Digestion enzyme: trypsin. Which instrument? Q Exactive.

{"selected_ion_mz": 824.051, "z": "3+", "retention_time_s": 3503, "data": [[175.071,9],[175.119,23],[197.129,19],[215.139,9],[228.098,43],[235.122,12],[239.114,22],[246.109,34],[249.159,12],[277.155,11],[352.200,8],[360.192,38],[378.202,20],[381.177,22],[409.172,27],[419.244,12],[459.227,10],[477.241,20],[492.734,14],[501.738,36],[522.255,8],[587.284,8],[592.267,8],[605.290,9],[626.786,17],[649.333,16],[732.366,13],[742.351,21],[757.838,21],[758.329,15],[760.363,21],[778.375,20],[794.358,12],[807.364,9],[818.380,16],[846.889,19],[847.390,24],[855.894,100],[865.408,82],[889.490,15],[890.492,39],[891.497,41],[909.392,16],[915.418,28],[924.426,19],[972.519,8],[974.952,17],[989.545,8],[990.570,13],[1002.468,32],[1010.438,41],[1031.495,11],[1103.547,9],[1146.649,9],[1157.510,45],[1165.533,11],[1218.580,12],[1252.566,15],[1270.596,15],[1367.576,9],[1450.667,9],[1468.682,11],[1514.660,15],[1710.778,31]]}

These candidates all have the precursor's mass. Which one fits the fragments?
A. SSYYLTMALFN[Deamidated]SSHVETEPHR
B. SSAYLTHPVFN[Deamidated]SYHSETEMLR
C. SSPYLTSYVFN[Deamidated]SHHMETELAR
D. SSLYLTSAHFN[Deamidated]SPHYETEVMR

B, sequence SSAYLTHPVFN[Deamidated]SYHSETEMLR. The b and y ions that match come to 2 for A, 27 for B, 2 for C and 2 for D.

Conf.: 99%
Explained peaks:
175.071  b2
175.119  y1
197.129  int. PV
215.139  int. LT
228.098  b3-H2O
239.114  int. TH
246.109  b3
249.159  int. YL-CO
277.155  int. YL
352.200  int. LTH
360.192  int. YLT-H2O
378.202  int. YLT
381.177  y6-NH3^2
409.172  b4
419.244  y3
459.227  int. PVFN[Deamidated]
492.734  y8-H2O^2
501.738  y8^2
522.255  b5
605.290  b6-H2O
626.786  y10^2
649.333  y5
732.366  a7
742.351  b7-H2O
757.838  y12^2
760.363  b7
778.375  y6
794.358  b14-H2O^2
807.364  y13^2
818.380  precursor-NH3^3
846.889  b15^2
847.390  b15^2 M+1
855.894  y14^2
865.408  y7
915.418  y15-H2O^2
924.426  y15^2
974.952  y16^2
1002.468  y8
1031.495  y17^2
1103.547  b10
1165.533  y9
1218.580  b11
1252.566  y10
1450.667  b13-H2O
1468.682  b13
1514.660  y12
1710.778  y14